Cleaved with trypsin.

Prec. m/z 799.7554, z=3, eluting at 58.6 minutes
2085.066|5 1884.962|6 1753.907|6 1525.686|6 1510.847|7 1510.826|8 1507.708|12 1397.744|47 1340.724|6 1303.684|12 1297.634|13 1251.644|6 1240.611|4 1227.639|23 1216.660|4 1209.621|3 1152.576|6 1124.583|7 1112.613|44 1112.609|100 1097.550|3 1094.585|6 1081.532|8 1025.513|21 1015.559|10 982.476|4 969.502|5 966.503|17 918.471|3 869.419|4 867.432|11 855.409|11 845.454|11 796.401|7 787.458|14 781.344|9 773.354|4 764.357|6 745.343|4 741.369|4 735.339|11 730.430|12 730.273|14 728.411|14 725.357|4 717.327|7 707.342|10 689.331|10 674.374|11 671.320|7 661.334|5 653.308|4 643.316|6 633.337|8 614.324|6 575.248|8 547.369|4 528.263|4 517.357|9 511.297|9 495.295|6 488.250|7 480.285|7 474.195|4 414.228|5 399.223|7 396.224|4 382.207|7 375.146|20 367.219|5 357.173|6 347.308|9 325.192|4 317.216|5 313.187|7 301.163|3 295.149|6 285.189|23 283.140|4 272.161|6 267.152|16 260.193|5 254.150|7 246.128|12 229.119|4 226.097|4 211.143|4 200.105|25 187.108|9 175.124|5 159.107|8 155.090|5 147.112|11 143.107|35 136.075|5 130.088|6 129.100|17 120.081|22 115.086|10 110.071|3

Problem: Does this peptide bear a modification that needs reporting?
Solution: No, none.

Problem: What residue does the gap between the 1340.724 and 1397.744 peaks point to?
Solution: With a residue mass of 57.021, glycine (G) matches the gap of 57.020.

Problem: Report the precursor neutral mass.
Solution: The calculation (m/z − 1.00728) × 3 returns 2396.244 Da.

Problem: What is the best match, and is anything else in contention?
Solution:
1) AAGITVMNEIGLDPGIDHLYAVK - very high, 99%

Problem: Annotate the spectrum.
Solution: 110.07 = Imm-H; 115.09 = a2; 130.09 = y1-17; 136.08 = Imm-Y; 147.11 = y1; 200.11 = b3; 254.15 = internal GIT-18; 272.16 = internal GIT; 313.19 = b4; 317.22 = y3; 396.22 = b5-18; 399.22 = internal IGLD; 480.29 = y4; 495.30 = b6-18; 614.32 = y11^2+; 633.34 = internal PGIDHL; 730.43 = y6; 741.37 = b8-17; 845.45 = y7; 869.42 = b9-18; 1015.56 = y9; 1094.59 = y10-18; 1112.61 = y10; 1209.62 = y11-18; 1227.64 = y11; 1340.72 = y12; 1397.74 = y13; 1510.83 = y14; 1753.91 = y16; 1884.96 = y17; 2085.07 = y19